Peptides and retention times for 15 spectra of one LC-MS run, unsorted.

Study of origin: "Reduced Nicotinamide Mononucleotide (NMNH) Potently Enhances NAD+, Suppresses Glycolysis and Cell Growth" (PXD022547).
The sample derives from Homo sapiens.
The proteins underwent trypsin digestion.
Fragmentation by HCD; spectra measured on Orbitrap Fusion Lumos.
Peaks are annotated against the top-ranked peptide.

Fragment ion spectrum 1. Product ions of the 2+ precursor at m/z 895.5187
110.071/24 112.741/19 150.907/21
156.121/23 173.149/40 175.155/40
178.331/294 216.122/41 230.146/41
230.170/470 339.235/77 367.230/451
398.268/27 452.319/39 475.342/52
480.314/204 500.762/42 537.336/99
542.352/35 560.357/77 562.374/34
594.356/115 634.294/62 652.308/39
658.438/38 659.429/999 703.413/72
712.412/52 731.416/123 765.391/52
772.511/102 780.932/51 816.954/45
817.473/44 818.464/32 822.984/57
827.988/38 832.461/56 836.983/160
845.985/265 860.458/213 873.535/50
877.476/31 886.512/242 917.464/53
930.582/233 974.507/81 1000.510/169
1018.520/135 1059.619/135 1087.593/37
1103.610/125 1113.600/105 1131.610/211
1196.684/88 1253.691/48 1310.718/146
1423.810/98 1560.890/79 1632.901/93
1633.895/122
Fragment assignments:
m/z 475.34: y(2)
m/z 562.37: y(3)
m/z 659.43: y(4)
m/z 772.51: y(5)
m/z 930.58: y(7)
m/z 1059.62: y(8)
m/z 1196.68: y(9)
m/z 1253.69: y(10)
m/z 1310.72: y(11)
m/z 1423.81: y(12)
m/z 712.41: y(12)^2
m/z 367.23: b(1)
m/z 480.31: b(2)
m/z 537.34: b(3)
m/z 594.36: b(4)
m/z 731.42: b(5)
m/z 860.46: b(6)
m/z 1018.52: b(8)
m/z 1131.61: b(9)
m/z 836.98: b(12)^2
m/z 703.41: y(12)-H2O^2
m/z 1000.51: b(8)-H2O
m/z 500.76: b(8)-H2O^2
m/z 1113.60: b(9)-H2O
m/z 339.24: a(1)
m/z 452.32: a(2)
m/z 832.46: a(6)
m/z 1103.61: a(9)
m/z 886.51: prec-H2O^2
m/z 542.35: int. PSK[+229.1629]
m/z 110.07: immonium H
m/z 230.17: intact tag
Putative IDs:
- [+229.1629]-HLGGHEGTIPSK[+229.1629]V [near certain]
RT (min): 31.3

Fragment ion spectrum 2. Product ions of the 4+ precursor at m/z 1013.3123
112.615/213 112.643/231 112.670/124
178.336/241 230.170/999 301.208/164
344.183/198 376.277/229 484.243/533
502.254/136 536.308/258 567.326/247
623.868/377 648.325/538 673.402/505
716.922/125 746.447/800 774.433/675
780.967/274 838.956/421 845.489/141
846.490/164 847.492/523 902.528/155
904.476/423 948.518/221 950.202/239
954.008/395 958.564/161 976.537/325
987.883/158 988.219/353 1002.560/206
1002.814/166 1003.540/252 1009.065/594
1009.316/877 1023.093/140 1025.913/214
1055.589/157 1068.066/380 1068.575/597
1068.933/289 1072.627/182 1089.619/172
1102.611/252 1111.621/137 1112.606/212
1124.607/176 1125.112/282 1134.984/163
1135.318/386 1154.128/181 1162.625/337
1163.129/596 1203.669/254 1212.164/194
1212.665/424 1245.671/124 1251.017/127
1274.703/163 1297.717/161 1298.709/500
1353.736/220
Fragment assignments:
m/z 376.28: y(1)
m/z 536.31: y(2)
m/z 746.45: y(4)
m/z 847.49: y(5)
m/z 976.54: y(6)
m/z 1089.62: y(7)
m/z 1203.67: y(8)
m/z 780.97: y(9)^2
m/z 845.49: y(10)^2
m/z 958.56: y(12)^2
m/z 1023.09: y(13)^2
m/z 1072.63: y(14)^2
m/z 1134.98: y(24)^3
m/z 301.21: b(1)
m/z 648.33: b(4)
m/z 567.33: b(7)^2
m/z 623.87: b(8)^2
m/z 673.40: b(9)^2
m/z 716.92: b(10)^2
m/z 774.43: b(11)^2
m/z 838.96: b(12)^2
m/z 904.48: b(13)^2
m/z 954.01: b(14)^2
m/z 1003.54: b(15)^2
m/z 1068.07: b(16)^2
m/z 1124.61: b(17)^2
m/z 1245.67: b(19)^2
m/z 987.88: b(21)^3
m/z 1009.07: prec-NH3^4
m/z 344.18: int. LET
m/z 230.17: intact tag
m/z 988.22: b(21)^3 M+1
m/z 1009.32: prec-NH3^4 M+1
m/z 1068.58: b(16)^2 M+1
m/z 1125.11: b(17)^2 M+1
m/z 1135.32: y(24)^3 M+1
Putative IDs:
- [+229.1629]-ATMDAGK[+229.1629]LVSDEMVVELIEK[+229.1629]NLETPLC[+57.0215]K[+229.1629] [near certain]
RT (min): 104.7

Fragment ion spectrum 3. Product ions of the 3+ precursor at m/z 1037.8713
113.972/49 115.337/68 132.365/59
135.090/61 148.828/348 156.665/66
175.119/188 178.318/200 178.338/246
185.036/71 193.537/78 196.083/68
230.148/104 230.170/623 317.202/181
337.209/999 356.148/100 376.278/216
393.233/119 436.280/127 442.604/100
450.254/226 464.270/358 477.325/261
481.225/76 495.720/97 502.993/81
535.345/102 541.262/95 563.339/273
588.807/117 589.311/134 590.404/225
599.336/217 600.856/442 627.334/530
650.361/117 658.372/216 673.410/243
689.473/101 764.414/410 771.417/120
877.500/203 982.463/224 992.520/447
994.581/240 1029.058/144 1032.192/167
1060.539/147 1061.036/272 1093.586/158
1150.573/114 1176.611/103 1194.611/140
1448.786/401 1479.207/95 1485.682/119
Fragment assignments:
m/z 175.12: y(1)
m/z 673.41: y(6)
m/z 337.21: y(6)^2
m/z 600.86: y(11)^2
m/z 658.37: y(12)^2
m/z 1060.54: y(20)^2
m/z 393.23: b(1)
m/z 450.25: b(2)
m/z 563.34: b(3)
m/z 764.41: b(5)
m/z 877.50: b(6)
m/z 992.52: b(7)
m/z 1194.61: b(9)
m/z 771.42: y(7)-NH3
m/z 1176.61: b(9)-H2O
m/z 535.35: a(3)
m/z 1032.19: prec-NH3^3
m/z 230.17: intact tag
m/z 1061.04: y(20)^2 M+1
Putative IDs:
- [+229.1629]-YGISNIDTTIEGTSDDLTVVDAASLRR [near certain]
Probable co-eluting peptide: [+229.1629]-SFYPEEVSSMVLTK[+229.1629] (2+, m/z 1038.06): y(1) 376.28, b(2) 464.27, y(2) 477.33, y(3) 590.40, b(3) 627.33, y(4) 689.47, y(7) 994.58, y(11) 1448.79
RT (min): 81.4

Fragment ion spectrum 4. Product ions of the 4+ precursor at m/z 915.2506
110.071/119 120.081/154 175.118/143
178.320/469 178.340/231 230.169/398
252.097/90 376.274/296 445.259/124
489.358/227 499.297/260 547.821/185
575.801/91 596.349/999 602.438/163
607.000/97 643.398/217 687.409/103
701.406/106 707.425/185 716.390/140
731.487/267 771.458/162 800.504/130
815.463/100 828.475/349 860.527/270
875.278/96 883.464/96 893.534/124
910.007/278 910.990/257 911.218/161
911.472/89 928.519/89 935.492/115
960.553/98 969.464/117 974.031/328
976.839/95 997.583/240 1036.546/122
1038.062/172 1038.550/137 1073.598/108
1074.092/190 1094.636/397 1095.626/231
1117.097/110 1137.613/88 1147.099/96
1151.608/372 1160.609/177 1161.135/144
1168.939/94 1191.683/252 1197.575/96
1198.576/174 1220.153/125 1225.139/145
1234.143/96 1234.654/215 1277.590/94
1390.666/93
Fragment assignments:
m/z 376.27: y(1)
m/z 489.36: y(2)
m/z 602.44: y(3)
m/z 731.49: y(4)
m/z 860.53: y(5)
m/z 997.58: y(6)
m/z 499.30: y(6)^2
m/z 1094.64: y(7)
m/z 547.82: y(7)^2
m/z 1191.68: y(8)
m/z 596.35: y(8)^2
m/z 445.26: b(2)
m/z 928.52: b(6)
m/z 643.40: b(7)^2
m/z 707.43: b(8)^2
m/z 771.46: b(9)^2
m/z 828.48: b(10)^2
m/z 910.01: b(11)^2
m/z 974.03: b(12)^2
m/z 1038.06: b(13)^2
m/z 1117.10: b(15)^2
m/z 1160.61: b(16)^2
m/z 1234.14: b(17)^2
m/z 1151.61: b(16)-H2O^2
m/z 1225.14: b(17)-H2O^2
m/z 910.99: prec-NH3^4
m/z 110.07: immonium H
m/z 120.08: immonium F
m/z 230.17: intact tag
m/z 1234.65: b(17)^2 M+1
Putative IDs:
- [+229.1629]-SQIEQLK[+229.1629]QQNYQQASSFPPHEELLK[+229.1629] [near certain]
RT (min): 63.4

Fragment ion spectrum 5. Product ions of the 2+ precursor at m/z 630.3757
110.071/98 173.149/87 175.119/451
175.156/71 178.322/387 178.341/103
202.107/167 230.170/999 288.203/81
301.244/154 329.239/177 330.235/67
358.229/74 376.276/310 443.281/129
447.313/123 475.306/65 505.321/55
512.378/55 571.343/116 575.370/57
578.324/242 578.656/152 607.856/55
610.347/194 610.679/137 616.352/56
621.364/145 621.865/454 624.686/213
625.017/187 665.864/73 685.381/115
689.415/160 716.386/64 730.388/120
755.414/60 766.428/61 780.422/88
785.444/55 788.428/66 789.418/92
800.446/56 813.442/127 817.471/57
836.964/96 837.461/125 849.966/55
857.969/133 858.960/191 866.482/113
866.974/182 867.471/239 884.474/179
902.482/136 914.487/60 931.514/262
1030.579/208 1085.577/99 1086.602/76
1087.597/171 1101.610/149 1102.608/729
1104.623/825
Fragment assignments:
m/z 376.28: y(1)
m/z 447.31: y(2)
m/z 575.37: y(3)
m/z 689.42: y(4)
m/z 817.47: y(5)
m/z 931.51: y(6)
m/z 329.24: b(1)
m/z 443.28: b(2)
m/z 571.34: b(3)
m/z 685.38: b(4)
m/z 813.44: b(5)
m/z 884.47: b(6)
m/z 800.45: y(5)-NH3
m/z 914.49: y(6)-NH3
m/z 301.24: a(1)
m/z 785.44: a(5)
m/z 621.36: prec-H2O^2
m/z 621.87: prec-NH3^2
m/z 230.17: intact tag
Putative IDs:
- [+229.1629]-VNQNQAK[+229.1629] [near certain]
RT (min): 22.4

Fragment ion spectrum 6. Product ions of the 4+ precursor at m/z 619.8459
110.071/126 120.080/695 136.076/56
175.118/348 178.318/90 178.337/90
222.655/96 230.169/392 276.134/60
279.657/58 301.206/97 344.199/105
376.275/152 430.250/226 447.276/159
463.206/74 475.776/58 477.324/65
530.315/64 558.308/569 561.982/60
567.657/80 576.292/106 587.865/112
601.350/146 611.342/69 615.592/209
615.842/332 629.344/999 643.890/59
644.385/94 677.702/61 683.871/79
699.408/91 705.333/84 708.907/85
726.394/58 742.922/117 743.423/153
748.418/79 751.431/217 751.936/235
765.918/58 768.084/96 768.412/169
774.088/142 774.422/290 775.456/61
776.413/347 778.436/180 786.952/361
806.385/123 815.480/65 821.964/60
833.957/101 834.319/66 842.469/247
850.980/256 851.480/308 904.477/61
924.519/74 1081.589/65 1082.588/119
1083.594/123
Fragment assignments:
m/z 175.12: y(1)
m/z 222.66: y(3)^2
m/z 344.20: y(5)^2
m/z 643.89: y(8)^2
m/z 751.43: y(10)^2
m/z 786.95: y(11)^2
m/z 850.98: y(12)^2
m/z 567.66: y(12)^3
m/z 924.52: y(13)^2
m/z 301.21: b(1)
m/z 430.25: b(2)
m/z 558.31: b(3)
m/z 629.34: b(4)
m/z 776.41: b(5)
m/z 904.48: b(6)
m/z 768.08: b(16)^3
m/z 699.41: y(9)-NH3^2
m/z 742.92: y(10)-NH3^2
m/z 778.44: y(11)-NH3^2
m/z 842.47: y(12)-NH3^2
m/z 611.34: b(4)-H2O
m/z 821.96: b(11)-H2O^2
m/z 530.32: a(3)
m/z 601.35: a(4)
m/z 748.42: a(5)
m/z 615.59: prec-NH3^4
m/z 276.13: int. FQ
m/z 120.08: immonium F
m/z 230.17: intact tag
m/z 615.84: prec-NH3^4 M+1
m/z 743.42: y(10)-NH3^2 M+1
m/z 751.94: y(10)^2 M+1
m/z 768.41: b(16)^3 M+1
m/z 851.48: y(12)^2 M+1
Putative IDs:
- [+229.1629]-AEQAFQASQIK[+229.1629]ENELRR [near certain]
RT (min): 43.4

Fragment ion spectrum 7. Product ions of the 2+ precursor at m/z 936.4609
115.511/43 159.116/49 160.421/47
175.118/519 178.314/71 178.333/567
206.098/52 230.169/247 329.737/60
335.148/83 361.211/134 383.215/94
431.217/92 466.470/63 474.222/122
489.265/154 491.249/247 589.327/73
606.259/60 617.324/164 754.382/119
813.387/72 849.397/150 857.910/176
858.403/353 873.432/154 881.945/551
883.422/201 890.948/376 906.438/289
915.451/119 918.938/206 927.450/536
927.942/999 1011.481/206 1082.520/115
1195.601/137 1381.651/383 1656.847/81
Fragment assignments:
m/z 175.12: y(1)
m/z 491.25: y(3)
m/z 431.22: y(7)^2
m/z 361.21: b(1)
m/z 489.27: b(2)
m/z 617.32: b(3)
m/z 754.38: b(4)
m/z 883.42: b(5)
m/z 1011.48: b(6)
m/z 1082.52: b(7)
m/z 1195.60: b(8)
m/z 1381.65: b(10)
m/z 849.40: b(12)^2
m/z 474.22: y(3)-NH3
m/z 589.33: a(3)
m/z 927.45: prec-H2O^2
m/z 927.94: prec-NH3^2
m/z 230.17: intact tag
Putative IDs:
- [+229.1629]-MQQHEQALADC[+57.0215]RR [near certain]
RT (min): 21.7

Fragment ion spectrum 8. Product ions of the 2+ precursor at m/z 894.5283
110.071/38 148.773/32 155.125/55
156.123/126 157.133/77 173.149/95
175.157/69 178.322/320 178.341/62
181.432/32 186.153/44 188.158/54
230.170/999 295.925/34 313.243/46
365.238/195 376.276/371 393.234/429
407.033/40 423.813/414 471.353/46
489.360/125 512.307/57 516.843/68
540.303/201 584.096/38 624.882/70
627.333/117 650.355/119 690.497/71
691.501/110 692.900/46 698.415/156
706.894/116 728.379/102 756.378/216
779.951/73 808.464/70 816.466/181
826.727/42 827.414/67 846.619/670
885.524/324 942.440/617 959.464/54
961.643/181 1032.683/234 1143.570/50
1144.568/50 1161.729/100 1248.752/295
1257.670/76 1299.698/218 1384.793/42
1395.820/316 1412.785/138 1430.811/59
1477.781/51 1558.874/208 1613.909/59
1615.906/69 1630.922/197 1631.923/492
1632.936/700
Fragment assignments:
m/z 376.28: y(1)
m/z 489.36: y(2)
m/z 846.62: y(3)
m/z 961.64: y(4)
m/z 1032.68: y(5)
m/z 516.84: y(5)^2
m/z 1161.73: y(6)
m/z 1248.75: y(7)
m/z 624.88: y(7)^2
m/z 1395.82: y(8)
m/z 698.42: y(8)^2
m/z 393.23: b(1)
m/z 540.30: b(2)
m/z 627.33: b(3)
m/z 756.38: b(4)
m/z 827.41: b(5)
m/z 942.44: b(6)
m/z 1299.70: b(7)
m/z 650.36: b(7)^2
m/z 1412.79: b(8)
m/z 706.89: b(8)^2
m/z 471.35: y(2)-H2O
m/z 365.24: a(1)
m/z 512.31: a(2)
m/z 728.38: a(4)
m/z 1384.79: a(8)
m/z 885.52: prec-H2O^2
m/z 230.17: intact tag
Putative IDs:
- [+229.1629]-YFSEADK[+229.1629]IK[+229.1629] [near certain]
RT (min): 48.0

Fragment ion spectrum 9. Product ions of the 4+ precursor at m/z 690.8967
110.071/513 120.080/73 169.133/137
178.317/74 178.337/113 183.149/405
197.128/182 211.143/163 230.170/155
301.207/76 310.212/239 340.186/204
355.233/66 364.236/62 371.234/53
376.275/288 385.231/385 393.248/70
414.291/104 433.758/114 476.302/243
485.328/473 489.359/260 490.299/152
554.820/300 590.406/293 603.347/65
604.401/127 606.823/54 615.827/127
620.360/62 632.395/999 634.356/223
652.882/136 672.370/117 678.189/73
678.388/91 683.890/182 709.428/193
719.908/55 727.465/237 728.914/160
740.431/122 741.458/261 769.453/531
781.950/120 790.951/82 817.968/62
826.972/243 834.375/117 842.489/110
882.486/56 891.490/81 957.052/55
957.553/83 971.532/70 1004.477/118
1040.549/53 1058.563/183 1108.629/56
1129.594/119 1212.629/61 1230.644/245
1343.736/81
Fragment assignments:
m/z 376.28: y(1)
m/z 489.36: y(2)
m/z 590.41: y(3)
m/z 727.47: y(4)
m/z 364.24: y(4)^2
m/z 842.49: y(5)
m/z 971.53: y(6)
m/z 1058.56: y(7)
m/z 1129.59: y(8)
m/z 1230.64: y(9)
m/z 615.83: y(9)^2
m/z 1343.74: y(10)
m/z 672.37: y(10)^2
m/z 728.91: y(11)^2
m/z 826.97: y(13)^2
m/z 891.49: y(14)^2
m/z 301.21: b(1)
m/z 414.29: b(2)
m/z 485.33: b(3)
m/z 632.40: b(4)
m/z 769.45: b(5)
m/z 385.23: b(5)^2
m/z 433.76: b(6)^2
m/z 490.30: b(7)^2
m/z 1108.63: b(8)
m/z 554.82: b(8)^2
m/z 603.35: b(9)^2
m/z 652.88: b(10)^2
m/z 709.43: b(11)^2
m/z 355.23: y(4)-H2O^2
m/z 1040.55: y(7)-H2O
m/z 1212.63: y(9)-H2O
m/z 606.82: y(9)-H2O^2
m/z 719.91: y(11)-H2O^2
m/z 817.97: y(13)-H2O^2
m/z 882.49: y(14)-H2O^2
m/z 604.40: a(4)
m/z 741.46: a(5)
m/z 169.13: int. PV-CO
m/z 183.15: int. PI-CO
m/z 197.13: int. PV
m/z 211.14: int. PI
m/z 310.21: int. PVL
m/z 340.19: int. PIE
m/z 110.07: immonium H
m/z 120.08: immonium F
m/z 230.17: intact tag
Putative IDs:
- [+229.1629]-ALAFHPIEPVLITASEDHTLK[+229.1629] [near certain]
RT (min): 73.6

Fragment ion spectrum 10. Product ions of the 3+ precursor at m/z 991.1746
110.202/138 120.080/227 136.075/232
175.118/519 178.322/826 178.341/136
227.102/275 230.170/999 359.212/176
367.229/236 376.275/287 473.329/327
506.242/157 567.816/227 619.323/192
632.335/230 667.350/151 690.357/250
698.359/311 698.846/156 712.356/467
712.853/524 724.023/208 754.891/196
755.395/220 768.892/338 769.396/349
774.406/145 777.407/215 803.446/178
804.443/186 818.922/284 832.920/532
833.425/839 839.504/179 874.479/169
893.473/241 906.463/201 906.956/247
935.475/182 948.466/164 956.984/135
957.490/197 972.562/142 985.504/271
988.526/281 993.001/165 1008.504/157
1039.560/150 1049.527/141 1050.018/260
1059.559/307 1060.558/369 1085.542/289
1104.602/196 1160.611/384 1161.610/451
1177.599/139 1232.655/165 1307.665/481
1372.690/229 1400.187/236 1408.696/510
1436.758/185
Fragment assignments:
m/z 175.12: y(1)
m/z 506.24: y(4)
m/z 619.32: y(5)
m/z 690.36: y(6)
m/z 803.45: y(7)
m/z 874.48: y(8)
m/z 988.53: y(9)
m/z 1059.56: y(10)
m/z 1160.61: y(11)
m/z 1307.67: y(12)
m/z 359.21: b(1)
m/z 567.82: b(6)^2
m/z 632.34: b(7)^2
m/z 712.36: b(8)^2
m/z 768.89: b(9)^2
m/z 832.92: b(10)^2
m/z 906.46: b(11)^2
m/z 956.98: b(12)^2
m/z 1049.53: b(14)^2
m/z 948.47: b(12)-NH3^2
m/z 985.50: prec-NH3^3
m/z 120.08: immonium F
m/z 230.17: intact tag
m/z 712.85: b(8)^2 M+1
m/z 769.40: b(9)^2 M+1
m/z 833.43: b(10)^2 M+1
m/z 957.49: b(12)^2 M+1
m/z 1060.56: y(10) M+1
m/z 1161.61: y(11) M+1
Putative IDs:
- [+229.1629]-EGMTK[+229.1629]EEC[+57.0215]LQFTANALALAMER [near certain]
RT (min): 89.8

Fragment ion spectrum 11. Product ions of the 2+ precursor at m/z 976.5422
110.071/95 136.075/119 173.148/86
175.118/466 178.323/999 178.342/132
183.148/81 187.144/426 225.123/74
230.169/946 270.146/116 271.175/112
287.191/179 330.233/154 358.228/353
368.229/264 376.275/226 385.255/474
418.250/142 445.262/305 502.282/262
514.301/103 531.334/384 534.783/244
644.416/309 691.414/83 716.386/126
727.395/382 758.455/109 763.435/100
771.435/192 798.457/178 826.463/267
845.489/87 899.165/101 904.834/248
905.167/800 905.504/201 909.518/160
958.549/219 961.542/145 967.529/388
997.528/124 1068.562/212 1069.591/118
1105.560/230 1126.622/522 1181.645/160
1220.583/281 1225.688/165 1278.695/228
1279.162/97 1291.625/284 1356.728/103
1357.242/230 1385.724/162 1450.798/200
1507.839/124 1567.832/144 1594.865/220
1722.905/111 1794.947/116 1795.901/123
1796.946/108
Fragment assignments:
m/z 175.12: y(1)
m/z 385.26: y(3)
m/z 514.30: y(4)
m/z 771.44: y(7)
m/z 1069.59: y(10)
m/z 1126.62: y(11)
m/z 1225.69: y(12)
m/z 1450.80: y(14)
m/z 1507.84: y(15)
m/z 1594.87: y(16)
m/z 287.19: b(1)
m/z 358.23: b(2)
m/z 445.26: b(3)
m/z 502.28: b(4)
m/z 727.40: b(6)
m/z 826.46: b(7)
m/z 997.53: b(9)
m/z 1068.56: b(10)
m/z 1181.65: b(11)
m/z 1567.83: b(15)
m/z 271.18: y(2)-NH3
m/z 368.23: y(3)-NH3
m/z 330.23: a(2)
m/z 967.53: prec-H2O^2
m/z 230.17: intact tag
Putative IDs:
- [+229.1629]-GASGPQVGNALGSLEPLR [near certain]
RT (min): 64.8

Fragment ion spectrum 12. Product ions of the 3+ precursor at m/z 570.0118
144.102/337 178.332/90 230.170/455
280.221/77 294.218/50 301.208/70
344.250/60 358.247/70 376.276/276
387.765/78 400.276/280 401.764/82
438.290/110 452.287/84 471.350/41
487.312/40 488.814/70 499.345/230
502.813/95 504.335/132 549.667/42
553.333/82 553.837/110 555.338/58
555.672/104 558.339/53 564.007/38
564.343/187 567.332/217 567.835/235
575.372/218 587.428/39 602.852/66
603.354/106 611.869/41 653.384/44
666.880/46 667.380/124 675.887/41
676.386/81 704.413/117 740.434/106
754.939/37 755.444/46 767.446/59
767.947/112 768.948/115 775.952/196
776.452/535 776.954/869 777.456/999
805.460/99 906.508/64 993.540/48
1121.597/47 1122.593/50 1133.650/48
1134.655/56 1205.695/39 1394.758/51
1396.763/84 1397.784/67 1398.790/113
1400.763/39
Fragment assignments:
m/z 376.28: y(1)
m/z 504.34: y(2)
m/z 575.37: y(3)
m/z 704.41: y(4)
m/z 805.46: y(5)
m/z 906.51: y(6)
m/z 993.54: y(7)
m/z 1121.60: y(8)
m/z 587.43: b(1)
m/z 294.22: b(1)^2
m/z 358.25: b(2)^2
m/z 401.76: b(3)^2
m/z 452.29: b(4)^2
m/z 502.81: b(5)^2
m/z 1133.65: b(6)
m/z 567.33: b(6)^2
m/z 602.85: b(7)^2
m/z 666.88: b(8)^2
m/z 487.31: y(2)-NH3
m/z 564.01: prec-H2O^3
m/z 230.17: intact tag
m/z 567.84: b(6)^2 M+1
m/z 1122.59: y(8) M+1
m/z 1134.66: b(6) M+1
Putative IDs:
- [+229.1629]-K[+229.1629]QSTTEAQK[+229.1629] [near certain]
RT (min): 22.7

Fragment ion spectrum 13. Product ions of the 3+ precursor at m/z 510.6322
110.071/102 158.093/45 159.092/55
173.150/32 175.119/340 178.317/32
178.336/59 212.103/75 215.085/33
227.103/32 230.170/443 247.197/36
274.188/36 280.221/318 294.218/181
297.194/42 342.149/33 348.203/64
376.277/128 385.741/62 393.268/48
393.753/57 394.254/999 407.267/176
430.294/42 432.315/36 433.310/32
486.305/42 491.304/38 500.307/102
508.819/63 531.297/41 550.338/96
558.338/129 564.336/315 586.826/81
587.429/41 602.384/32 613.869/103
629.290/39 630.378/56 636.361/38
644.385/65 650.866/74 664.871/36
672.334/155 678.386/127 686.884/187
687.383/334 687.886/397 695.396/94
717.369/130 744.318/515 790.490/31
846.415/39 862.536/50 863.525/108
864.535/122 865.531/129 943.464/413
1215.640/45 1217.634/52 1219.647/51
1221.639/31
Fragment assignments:
m/z 175.12: y(1)
m/z 717.37: y(5)
m/z 846.42: y(6)
m/z 943.46: y(7)
m/z 587.43: b(1)
m/z 294.22: b(1)^2
m/z 407.27: b(3)^2
m/z 500.31: b(4)^2
m/z 564.34: b(5)^2
m/z 613.87: b(6)^2
m/z 678.39: b(7)^2
m/z 158.09: y(1)-NH3
m/z 491.30: b(4)-H2O^2
m/z 159.09: immonium W
m/z 230.17: intact tag
Putative IDs:
- [+229.1629]-K[+229.1629]PEWQVER [near certain]
RT (min): 34.3

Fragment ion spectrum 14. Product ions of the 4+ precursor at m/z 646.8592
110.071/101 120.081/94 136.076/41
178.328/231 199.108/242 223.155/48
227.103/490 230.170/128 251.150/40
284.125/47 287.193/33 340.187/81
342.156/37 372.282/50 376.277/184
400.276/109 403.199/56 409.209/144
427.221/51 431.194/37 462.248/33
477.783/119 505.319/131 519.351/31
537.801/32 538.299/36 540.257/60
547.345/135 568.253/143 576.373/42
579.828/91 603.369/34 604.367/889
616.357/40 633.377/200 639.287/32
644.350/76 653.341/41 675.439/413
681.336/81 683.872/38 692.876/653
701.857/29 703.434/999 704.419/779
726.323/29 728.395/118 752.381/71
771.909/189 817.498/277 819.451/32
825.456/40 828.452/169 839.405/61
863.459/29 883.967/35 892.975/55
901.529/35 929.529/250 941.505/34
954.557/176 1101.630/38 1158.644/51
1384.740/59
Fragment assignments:
m/z 376.28: y(1)
m/z 505.32: y(2)
m/z 633.38: y(3)
m/z 704.42: y(4)
m/z 817.50: y(5)
m/z 954.56: y(6)
m/z 477.78: y(6)^2
m/z 1101.63: y(7)
m/z 1158.64: y(8)
m/z 579.83: y(8)^2
m/z 644.35: y(9)^2
m/z 1384.74: y(10)
m/z 692.88: y(10)^2
m/z 462.25: y(10)^3
m/z 728.40: y(11)^2
m/z 771.91: y(12)^2
m/z 828.45: y(13)^2
m/z 892.98: y(14)^2
m/z 941.51: y(15)^2
m/z 287.19: b(1)
m/z 400.28: b(2)
m/z 547.35: b(3)
m/z 604.37: b(4)
m/z 703.43: b(5)
m/z 929.53: b(7)
m/z 616.36: y(3)-NH3
m/z 683.87: y(10)-H2O^2
m/z 819.45: y(13)-H2O^2
m/z 883.97: y(14)-H2O^2
m/z 372.28: a(2)
m/z 519.35: a(3)
m/z 576.37: a(4)
m/z 675.44: a(5)
m/z 199.11: int. PE-CO
m/z 223.16: int. HI-CO
m/z 227.10: int. PE
m/z 251.15: int. HI
m/z 284.13: int. PEG
m/z 340.19: int. PEL
m/z 342.16: int. GFH
m/z 427.22: int. PELS
m/z 431.19: int. PEGF
m/z 568.25: int. PEGFH
m/z 681.34: int. PEGFHI
m/z 110.07: immonium H
m/z 120.08: immonium F
m/z 230.17: intact tag
Putative IDs:
- [+229.1629]-GLFGVPELSAPEGFHIAQEK[+229.1629] [near certain]
RT (min): 82.8

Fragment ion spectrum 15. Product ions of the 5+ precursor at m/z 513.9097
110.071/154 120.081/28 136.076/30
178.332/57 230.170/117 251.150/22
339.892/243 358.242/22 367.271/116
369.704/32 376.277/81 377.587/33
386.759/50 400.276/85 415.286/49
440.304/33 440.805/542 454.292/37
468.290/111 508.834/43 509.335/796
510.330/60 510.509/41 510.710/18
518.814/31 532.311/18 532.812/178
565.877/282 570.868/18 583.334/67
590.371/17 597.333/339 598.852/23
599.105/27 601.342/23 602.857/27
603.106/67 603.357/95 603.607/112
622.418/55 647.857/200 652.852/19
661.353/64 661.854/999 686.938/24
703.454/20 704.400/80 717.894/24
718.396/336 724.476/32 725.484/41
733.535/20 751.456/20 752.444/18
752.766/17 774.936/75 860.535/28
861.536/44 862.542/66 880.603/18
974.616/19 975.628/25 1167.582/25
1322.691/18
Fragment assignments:
m/z 376.28: y(1)
m/z 733.54: y(2)
m/z 367.27: y(2)^2
m/z 880.60: y(3)
m/z 440.81: y(3)^2
m/z 509.34: y(4)^2
m/z 339.89: y(4)^3
m/z 565.88: y(5)^2
m/z 377.59: y(5)^3
m/z 622.42: y(6)^2
m/z 415.29: y(6)^3
m/z 686.94: y(7)^2
m/z 751.46: y(8)^2
m/z 386.76: b(3)^2
m/z 468.29: b(4)^2
m/z 532.81: b(5)^2
m/z 597.33: b(6)^2
m/z 1322.69: b(7)
m/z 661.85: b(7)^2
m/z 718.40: b(8)^2
m/z 774.94: b(9)^2
m/z 652.85: b(7)-H2O^2
m/z 510.51: prec-NH3^5
m/z 251.15: int. IH
m/z 110.07: immonium H
m/z 120.08: immonium F
m/z 136.08: immonium Y
m/z 230.17: intact tag
m/z 510.71: prec-NH3^5 M+1
Putative IDs:
- [+229.1629]-QK[+229.1629]GYEEEIIHFK[+229.1629]K[+229.1629] [near certain]
RT (min): 47.6